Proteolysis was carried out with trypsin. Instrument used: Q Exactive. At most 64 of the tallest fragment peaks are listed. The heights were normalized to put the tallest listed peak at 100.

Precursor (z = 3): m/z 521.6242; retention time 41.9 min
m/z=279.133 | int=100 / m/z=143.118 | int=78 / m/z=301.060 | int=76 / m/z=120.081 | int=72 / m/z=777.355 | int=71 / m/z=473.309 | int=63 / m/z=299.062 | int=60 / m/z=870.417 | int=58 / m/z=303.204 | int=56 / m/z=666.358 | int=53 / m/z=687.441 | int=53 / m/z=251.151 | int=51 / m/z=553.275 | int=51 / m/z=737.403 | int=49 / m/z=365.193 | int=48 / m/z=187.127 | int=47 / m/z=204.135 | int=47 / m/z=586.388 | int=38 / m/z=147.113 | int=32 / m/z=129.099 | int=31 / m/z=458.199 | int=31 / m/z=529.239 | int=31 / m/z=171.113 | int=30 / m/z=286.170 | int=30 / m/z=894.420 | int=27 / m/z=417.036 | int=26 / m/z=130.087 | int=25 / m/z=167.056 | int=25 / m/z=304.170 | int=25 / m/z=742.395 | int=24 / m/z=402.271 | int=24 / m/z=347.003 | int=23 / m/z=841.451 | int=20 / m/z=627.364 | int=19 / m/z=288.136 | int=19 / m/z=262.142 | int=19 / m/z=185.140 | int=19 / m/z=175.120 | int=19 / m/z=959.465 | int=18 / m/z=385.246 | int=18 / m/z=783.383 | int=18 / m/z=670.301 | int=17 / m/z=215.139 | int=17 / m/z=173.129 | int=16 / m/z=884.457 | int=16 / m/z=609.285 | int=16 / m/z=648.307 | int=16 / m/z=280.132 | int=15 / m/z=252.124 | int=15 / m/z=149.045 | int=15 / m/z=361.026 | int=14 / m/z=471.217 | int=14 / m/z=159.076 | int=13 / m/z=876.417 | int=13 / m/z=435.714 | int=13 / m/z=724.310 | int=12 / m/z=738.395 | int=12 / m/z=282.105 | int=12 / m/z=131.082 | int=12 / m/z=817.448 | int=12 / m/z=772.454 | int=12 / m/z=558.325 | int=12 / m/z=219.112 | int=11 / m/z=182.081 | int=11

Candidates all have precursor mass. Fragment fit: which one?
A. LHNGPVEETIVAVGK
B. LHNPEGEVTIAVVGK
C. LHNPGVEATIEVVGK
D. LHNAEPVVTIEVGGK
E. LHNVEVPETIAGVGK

Candidate B: LHNPEGEVTIAVVGK. Matches among the b and y ions: 9 for A, 12 for B, 6 for C, 5 for D and 5 for E.

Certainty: 99%
Annotation: 777.355 [b(7)], 473.309 [y(5)], 303.204 [y(3)], 687.441 [y(7)], 251.151 [b(2)], 365.193 [b(3)], 204.135 [y(2)], 586.388 [y(6)], 147.113 [y(1)], 130.087 [y(1)-17], 402.271 [y(4)], 959.465 [b(9)-18], 385.246 [y(4)-17], 648.307 [b(6)], 876.417 [b(8)]